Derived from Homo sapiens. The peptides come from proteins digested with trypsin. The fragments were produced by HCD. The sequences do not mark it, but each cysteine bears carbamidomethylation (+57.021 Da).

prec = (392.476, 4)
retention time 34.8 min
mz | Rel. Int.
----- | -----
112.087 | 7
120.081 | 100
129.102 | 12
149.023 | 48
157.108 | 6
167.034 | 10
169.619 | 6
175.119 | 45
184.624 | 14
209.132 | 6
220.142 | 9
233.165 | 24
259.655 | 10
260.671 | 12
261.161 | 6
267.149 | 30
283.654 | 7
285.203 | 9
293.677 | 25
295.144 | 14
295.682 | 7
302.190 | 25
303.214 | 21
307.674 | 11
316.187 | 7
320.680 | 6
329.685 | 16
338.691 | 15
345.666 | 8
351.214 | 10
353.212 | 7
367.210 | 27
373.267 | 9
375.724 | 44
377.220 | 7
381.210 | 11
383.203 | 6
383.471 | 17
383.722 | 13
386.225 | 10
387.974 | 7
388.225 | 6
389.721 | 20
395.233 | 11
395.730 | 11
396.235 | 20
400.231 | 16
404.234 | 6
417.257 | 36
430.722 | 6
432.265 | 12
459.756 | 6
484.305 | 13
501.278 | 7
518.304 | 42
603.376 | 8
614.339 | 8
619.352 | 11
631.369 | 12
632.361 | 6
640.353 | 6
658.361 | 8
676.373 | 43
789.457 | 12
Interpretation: RKAQFFLGTTNKR, confident, 99%
Calculated mass: 1565.8790 Da; Matched intensity: 61%; Measured neutral mass: 1565.875 Da; Stretches of unproven order: R1-K2, A3-F5
Fragment assignments:
112.087	imm R-NH3
120.081	imm F
157.108	y1-H2O
169.619	b3-H2O++
175.119	y1
209.132	y3++
233.165	internal FL-CO
259.655	y4++
261.161	internal FL
267.149	internal FF-CO
285.203	b2
295.144	internal FF
303.214	y2
307.674	b5-NH3++
316.187	b5++
329.685	y6-H2O++
338.691	y6++
381.210	b6-NH3++
386.225	y7-H2O++
387.974	parent-H2O++++
388.225	parent-H2O++++ 13C
389.721	b6++
395.233	y7++
395.730	y7++ 13C
400.231	y3-NH3
417.257	y3
459.756	y8-H2O++
501.278	y4-NH3
518.304	y4
603.376	a5
614.339	b5-NH3
619.352	y5
631.369	b5
658.361	y6-H2O
676.373	y6
789.457	y7